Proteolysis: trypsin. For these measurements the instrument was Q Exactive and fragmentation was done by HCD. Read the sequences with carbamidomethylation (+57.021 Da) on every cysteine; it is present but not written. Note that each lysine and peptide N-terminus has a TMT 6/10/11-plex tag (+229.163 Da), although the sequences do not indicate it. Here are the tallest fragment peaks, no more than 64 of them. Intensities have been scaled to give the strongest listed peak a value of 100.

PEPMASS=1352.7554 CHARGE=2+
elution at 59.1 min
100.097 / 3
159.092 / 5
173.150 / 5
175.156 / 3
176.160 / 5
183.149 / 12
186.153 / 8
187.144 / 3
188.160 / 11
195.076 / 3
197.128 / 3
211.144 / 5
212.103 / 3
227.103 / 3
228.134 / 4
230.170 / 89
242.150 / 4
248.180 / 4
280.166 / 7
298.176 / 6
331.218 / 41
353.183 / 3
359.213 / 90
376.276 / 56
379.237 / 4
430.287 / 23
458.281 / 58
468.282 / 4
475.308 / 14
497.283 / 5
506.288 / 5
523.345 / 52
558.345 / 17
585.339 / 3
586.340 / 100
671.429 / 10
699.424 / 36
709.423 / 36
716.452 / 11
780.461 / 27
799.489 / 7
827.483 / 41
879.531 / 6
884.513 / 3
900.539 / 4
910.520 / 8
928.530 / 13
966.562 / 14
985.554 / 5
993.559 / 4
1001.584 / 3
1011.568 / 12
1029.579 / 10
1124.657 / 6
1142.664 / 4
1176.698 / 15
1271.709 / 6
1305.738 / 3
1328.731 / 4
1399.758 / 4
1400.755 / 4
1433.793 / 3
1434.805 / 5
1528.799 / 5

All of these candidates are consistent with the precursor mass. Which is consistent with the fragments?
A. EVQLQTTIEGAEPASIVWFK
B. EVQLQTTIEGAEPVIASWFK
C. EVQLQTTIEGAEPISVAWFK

Answer: C, EVQLQTTIEGAEPISVAWFK. Totals of matched b and y ions: 18 for A, 18 for B and 21 for C.

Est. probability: 99%
Identified fragments:
  159.092 Imm-W
  183.149 int(PI-CO)
  211.144 int(PI)
  227.103 int(EP)
  228.134 int(VQ)
  230.170 intact tag
  242.150 int(QL)
  280.166 int(PIS-H2O)
  298.176 int(PIS)
  331.218 a1
  359.213 b1
  376.276 y1
  430.287 a2
  458.281 b2
  468.282 int(PISVA)
  523.345 y2
  558.345 a3
  586.340 b3
  671.429 a4
  699.424 b4
  709.423 y3
  780.461 y4
  799.489 a5
  827.483 b5
  879.531 y5
  900.539 a6
  910.520 b6-H2O
  928.530 b6
  966.562 y6
  1001.584 a7
  1011.568 b7-H2O
  1029.579 b7
  1124.657 b8-H2O
  1142.664 b8
  1176.698 y8
  1271.709 b9
  1305.738 y9
  1328.731 b10
  1399.758 b11
  1400.755 b11+i
  1433.793 y11
  1434.805 y11+i
  1528.799 b12